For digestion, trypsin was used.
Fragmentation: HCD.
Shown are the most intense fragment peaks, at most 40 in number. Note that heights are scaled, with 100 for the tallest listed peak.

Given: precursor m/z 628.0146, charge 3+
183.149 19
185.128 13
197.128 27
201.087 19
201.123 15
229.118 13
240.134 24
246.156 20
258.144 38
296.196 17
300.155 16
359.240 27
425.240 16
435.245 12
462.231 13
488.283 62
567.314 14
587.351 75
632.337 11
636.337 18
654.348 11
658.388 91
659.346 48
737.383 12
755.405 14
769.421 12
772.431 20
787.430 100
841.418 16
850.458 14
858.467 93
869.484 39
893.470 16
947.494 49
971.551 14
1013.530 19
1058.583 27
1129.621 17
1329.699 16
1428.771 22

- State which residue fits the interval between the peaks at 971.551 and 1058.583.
  Measured gap 87.032 versus residue mass 87.032: a match to serine (S).

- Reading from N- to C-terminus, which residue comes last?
  Arginine (R).

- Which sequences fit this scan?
  1) GVTPVVEAASLAEAVELAR, 0.99

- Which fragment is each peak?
  185.128 [int LA] | 197.128 [int PV] | 201.087 [int EA] | 201.123 [int VT] | 229.118 [int VE] | 240.134 [b3-H2O] | 246.156 [y2] | 258.144 [b3] | 296.196 [int PVV] | 300.155 [int VEA] | 359.240 [y3] | 425.240 [int PVVE] | 488.283 [y4] | 567.314 [int PVVEAA] | 587.351 [y5] | 658.388 [y6] | 769.421 [y7-H2O] | 787.430 [y7] | 858.467 [y8] | 893.470 [b10-H2O] | 971.551 [y9] | 1058.583 [y10] | 1129.621 [y11] | 1329.699 [y13] | 1428.771 [y14]

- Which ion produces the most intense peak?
  m/z 787.430 is due to y7, that is, the last 7 residues (EAVELAR), charge 1+.

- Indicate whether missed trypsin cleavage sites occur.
  No.

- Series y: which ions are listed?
  y2, y3, y4, y5, y6, y7, y8, y9, y10, y11, y13 and y14.

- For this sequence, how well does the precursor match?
  Error +0.7 ppm vs. calculated m/z 628.0142.